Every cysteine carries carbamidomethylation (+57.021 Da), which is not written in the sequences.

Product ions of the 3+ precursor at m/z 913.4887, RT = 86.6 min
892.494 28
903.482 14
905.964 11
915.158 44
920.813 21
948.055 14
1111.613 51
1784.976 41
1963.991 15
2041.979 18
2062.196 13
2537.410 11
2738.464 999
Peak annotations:
y20	2062.196
y21²⁺	1111.613
precursor	2738.464
Putative peptide: AMSNICTNQALLAIASSAYLSILGKK
Estimated probability: 60%

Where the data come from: Sample from Cuniculiplasma divulgatum. Sample conditions: strain: S5 (JCM 30642T); material: cells; medium: modified DSMZ medium 88. Proteins were cut into peptides with trypsin.